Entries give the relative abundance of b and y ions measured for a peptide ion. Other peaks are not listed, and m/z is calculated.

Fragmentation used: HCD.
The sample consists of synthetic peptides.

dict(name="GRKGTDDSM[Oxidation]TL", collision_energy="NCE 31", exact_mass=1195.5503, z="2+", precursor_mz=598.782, peak_list=[(132.102,14,"y1"),(214.130,17,"b2"),(233.150,83,"y2"),(342.225,10,"b3"),(409.194,15,"b8 2+"),(482.711,49,"b9 2+"),(533.235,44,"b10 2+"),(615.321,47,"b6"),(730.348,100,"b7"),(817.380,41,"b8"),(964.415,63,"b9"),(1065.463,12,"b10")])

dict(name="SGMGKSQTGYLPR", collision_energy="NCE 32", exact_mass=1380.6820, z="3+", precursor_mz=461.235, peak_list=[(145.061,34,"b2"),(175.119,66,"y1"),(231.112,18,"b5 2+"),(272.172,59,"y2"),(276.101,5,"b3"),(385.256,41,"y3"),(525.291,22,"y9 2+"),(548.319,47,"y4"),(553.801,54,"y10 2+"),(605.341,100,"y5"),(619.322,32,"y11 2+"),(647.832,23,"y12 2+"),(706.388,57,"y6"),(921.479,72,"y8"),(1106.595,9,"y10")])

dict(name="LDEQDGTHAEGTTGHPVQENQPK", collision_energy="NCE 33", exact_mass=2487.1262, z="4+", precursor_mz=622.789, peak_list=[(147.113,6,"y1"),(229.118,71,"b2"),(244.166,54,"y2"),(358.161,10,"b3"),(372.224,2,"y3"),(448.691,2,"b8 2+"),(470.248,69,"y8 2+"),(486.267,11,"y4"),(538.778,10,"y9 2+"),(567.289,5,"y10 2+"),(577.280,16,"y16 3+"),(601.246,2,"b5"),(610.962,4,"y17 3+"),(615.310,8,"y5"),(617.812,4,"y11 2+"),(629.970,28,"y18 3+"),(668.312,44,"y19 3+"),(696.847,13,"y13 2+"),(706.310,6,"b20 3+"),(710.998,12,"y20 3+"),(743.368,34,"y6"),(748.997,14,"b21 3+"),(754.012,50,"y21 3+"),(761.368,18,"y14 2+"),(775.329,3,"b15 2+"),(781.348,8,"b22 3+"),(792.355,100,"y22 3+"),(796.887,26,"y15 2+"),(842.437,13,"y7"),(865.416,17,"y16 2+"),(915.940,2,"y17 2+"),(939.489,90,"y8"),(944.451,9,"y18 2+"),(1001.964,9,"y19 2+"),(1133.570,2,"y10")])

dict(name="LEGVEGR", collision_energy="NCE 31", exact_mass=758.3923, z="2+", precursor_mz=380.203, peak_list=[(175.119,10,"y1"),(232.140,26,"y2"),(243.134,13,"b2"),(300.155,3,"b3"),(361.183,11,"y3"),(460.251,4,"y4"),(517.273,100,"y5"),(646.315,50,"y6")])

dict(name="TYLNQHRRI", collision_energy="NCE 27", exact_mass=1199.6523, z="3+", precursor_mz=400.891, peak_list=[(132.102,3,"y1"),(265.118,5,"b2"),(355.214,2,"y5 2+"),(412.236,36,"y6 2+"),(468.778,100,"y7 2+"),(550.310,41,"y8 2+")])

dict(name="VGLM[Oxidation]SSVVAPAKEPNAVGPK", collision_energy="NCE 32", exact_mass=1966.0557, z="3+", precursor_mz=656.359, peak_list=[(147.113,34,"y1"),(157.097,25,"b2"),(244.166,19,"y2"),(270.181,27,"b3"),(301.187,41,"y3"),(400.255,11,"y4"),(417.217,13,"b4"),(470.267,12,"y9 2+"),(554.311,72,"y11 2+"),(589.830,42,"y12 2+"),(639.364,29,"y13 2+"),(682.388,89,"y7"),(688.898,22,"y14 2+"),(690.349,21,"b7"),(732.414,32,"y15 2+"),(775.930,65,"y16 2+"),(811.431,38,"y8"),(849.448,48,"y17 2+"),(860.455,11,"b9"),(934.501,30,"y19 2+"),(939.526,19,"y9"),(1010.563,15,"y10"),(1107.616,100,"y11"),(1178.653,28,"y12"),(1277.721,17,"y13")])

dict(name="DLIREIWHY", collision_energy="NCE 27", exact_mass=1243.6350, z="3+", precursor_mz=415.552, peak_list=[(182.081,3,"y1"),(229.118,7,"b2"),(249.655,1,"b4 2+"),(309.655,1,"y4 2+"),(319.140,12,"y2"),(452.227,17,"y6 2+"),(498.303,1,"b4"),(505.219,10,"y3"),(508.769,100,"y7 2+"),(565.311,6,"y8 2+"),(618.303,1,"y4"),(627.346,4,"b5"),(740.430,1,"b6"),(747.346,1,"y5")])

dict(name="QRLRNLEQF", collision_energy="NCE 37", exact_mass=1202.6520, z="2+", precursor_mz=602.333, peak_list=[(166.086,73,"y1"),(277.680,10,"b4 2+"),(285.167,18,"b2"),(294.145,14,"y2"),(334.701,26,"b5 2+"),(391.243,9,"b6 2+"),(455.764,100,"b7 2+"),(519.794,76,"b8 2+"),(538.304,8,"y8 2+"),(554.352,12,"b4"),(806.416,17,"y6"),(919.500,45,"y7")])

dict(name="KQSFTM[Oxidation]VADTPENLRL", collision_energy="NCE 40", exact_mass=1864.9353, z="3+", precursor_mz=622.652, peak_list=[(132.102,41,"y1"),(288.203,10,"y2"),(371.216,23,"y6 2+"),(401.287,8,"y3"),(491.261,8,"b4"),(515.330,37,"y4"),(592.309,21,"b5"),(644.373,38,"y5"),(739.344,39,"b6"),(741.425,100,"y6"),(838.413,9,"b7"),(842.473,45,"y7"),(957.500,71,"y8"),(1028.537,15,"y9")])

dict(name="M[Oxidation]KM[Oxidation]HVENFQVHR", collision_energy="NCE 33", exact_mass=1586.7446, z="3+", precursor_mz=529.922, peak_list=[(175.119,99,"y1"),(276.138,21,"b2"),(280.620,15,"b4 2+"),(312.178,56,"y2"),(343.690,18,"y5 2+"),(394.675,21,"b6 2+"),(411.246,100,"y3"),(451.697,17,"b7 2+"),(465.233,25,"y7 2+"),(514.767,16,"y8 2+"),(525.231,32,"b8 2+"),(539.305,86,"y4"),(560.232,41,"b4"),(583.297,26,"y9 2+"),(656.814,26,"y10 2+"),(686.373,49,"y5"),(800.416,68,"y6"),(929.459,60,"y7")])

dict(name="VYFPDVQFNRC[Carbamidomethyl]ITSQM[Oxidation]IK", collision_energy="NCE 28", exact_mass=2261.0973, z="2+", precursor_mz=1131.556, peak_list=[(263.139,41,"b2"),(407.232,14,"y3"),(410.207,20,"b3"),(535.291,12,"y4"),(820.898,75,"b13 2+"),(820.916,75,"y13 2+"),(926.956,100,"y15 2+"),(928.443,21,"b15 2+"),(1000.490,85,"y16 2+"),(1001.961,26,"b16 2+"),(1082.022,13,"y17 2+"),(1539.741,13,"b12"),(1541.756,14,"y12"),(1640.789,21,"b13"),(1727.821,14,"b14"),(1852.904,21,"y15")])

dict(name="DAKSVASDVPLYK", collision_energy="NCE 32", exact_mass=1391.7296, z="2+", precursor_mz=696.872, peak_list=[(147.113,12,"y1"),(187.071,4,"b2"),(310.176,34,"y2"),(315.166,12,"b3"),(387.685,1,"b8 2+"),(402.198,24,"b4"),(423.260,3,"y3"),(437.219,1,"b9 2+"),(485.746,3,"b10 2+"),(501.267,12,"b5"),(520.313,100,"y4"),(542.288,1,"b11 2+"),(572.304,7,"b6"),(603.840,23,"y11 2+"),(619.381,27,"y5"),(639.359,7,"y12 2+"),(659.336,3,"b7"),(734.408,5,"y6"),(774.363,9,"b8"),(821.440,22,"y7"),(873.431,13,"b9"),(892.477,47,"y8"),(970.484,1,"b10"),(991.546,23,"y9"),(1078.578,54,"y10"),(1083.568,6,"b11"),(1206.673,2,"y11"),(1246.631,1,"b12")])

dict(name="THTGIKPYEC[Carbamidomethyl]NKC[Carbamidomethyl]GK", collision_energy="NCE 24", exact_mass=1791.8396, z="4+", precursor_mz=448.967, peak_list=[(147.113,2,"y1"),(204.134,2,"y2"),(239.114,28,"b2"),(319.685,3,"b6 2+"),(340.162,4,"b3"),(364.165,7,"y3"),(368.211,2,"b7 2+"),(383.670,4,"y6 2+"),(385.836,43,"y9 3+"),(397.183,9,"b4"),(428.534,6,"y10 3+"),(448.192,2,"y7 2+"),(466.229,1,"y11 3+"),(485.236,9,"y12 3+"),(492.260,12,"y4"),(510.267,24,"b5"),(514.264,3,"b9 2+"),(518.918,80,"y13 3+"),(529.723,10,"y8 2+"),(549.585,6,"b14 3+"),(564.605,11,"y14 3+"),(578.250,100,"y9 2+"),(606.303,2,"y5"),(638.362,5,"b6"),(642.297,5,"y10 2+"),(651.301,1,"b11 2+"),(698.839,1,"y11 2+"),(727.350,2,"y12 2+"),(766.333,2,"y6"),(895.376,3,"y7")])